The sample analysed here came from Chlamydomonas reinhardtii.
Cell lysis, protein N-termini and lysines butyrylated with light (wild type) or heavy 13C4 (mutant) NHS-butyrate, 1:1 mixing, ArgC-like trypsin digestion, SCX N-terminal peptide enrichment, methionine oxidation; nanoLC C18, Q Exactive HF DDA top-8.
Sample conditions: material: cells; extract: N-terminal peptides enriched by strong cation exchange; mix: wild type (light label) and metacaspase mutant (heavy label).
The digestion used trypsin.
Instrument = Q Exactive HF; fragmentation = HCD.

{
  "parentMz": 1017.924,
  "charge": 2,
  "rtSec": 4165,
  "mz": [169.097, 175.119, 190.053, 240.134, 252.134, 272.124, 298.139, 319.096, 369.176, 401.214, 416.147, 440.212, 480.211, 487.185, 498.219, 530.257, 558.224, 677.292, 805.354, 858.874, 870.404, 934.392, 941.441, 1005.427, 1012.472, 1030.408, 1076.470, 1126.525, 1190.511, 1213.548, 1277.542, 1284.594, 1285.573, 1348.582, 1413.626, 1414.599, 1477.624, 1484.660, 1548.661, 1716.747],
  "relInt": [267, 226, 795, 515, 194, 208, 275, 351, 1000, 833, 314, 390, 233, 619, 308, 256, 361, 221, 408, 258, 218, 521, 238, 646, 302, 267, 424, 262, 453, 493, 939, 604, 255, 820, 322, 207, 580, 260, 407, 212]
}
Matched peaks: 175.119 = y1 +R, 401.214 = y3 +PE, 530.257 = y4 +E, 677.292 = y5 +M[Oxidation], 805.354 = y6 +Q, 934.392 = y7 +E, 1005.427 = y8 +A, 1076.470 = y9 +A, 1190.511 = y10 +N, 1277.542 = y11 +S, 1348.582 = y12 +A, 1477.624 = y13 +E, 1548.661 = y14 +A, 1716.747 = y16 +PA, 858.874 = y16++, 190.053 = b1 +[Acetyl]-M[Oxidation], 319.096 = b2 +E, 416.147 = b3 +P, 487.185 = b4 +A, 558.224 = b5 +A, 1030.408 = b10, 1012.472 = y9-CH4SO, 1213.548 = y11-CH4SO, 1413.626 = y13-CH4SO, 1484.660 = y14-CH4SO, 169.097 = int(PA), 240.134 = int(PAA), 272.124 = int(AAE), 298.139 = int(EPA), 369.176 = int(EPAA), 440.212 = int(PAAEA)
Candidates:
- [Acetyl]-M[Oxidation]EPAAEASNAAEQM[Oxidation]EPER - 99%
Elemental formula: C80H127N23O35S2
Explained intensity: 85%
Bonds covered: 16 of 17
From protein: Uncharacterized protein (CHLRE_10g463700v5, A0A2K3DC35)
Protein positions: 1-18
Species: Chlamydomonas reinhardtii
Observed mass: 2033.833 Da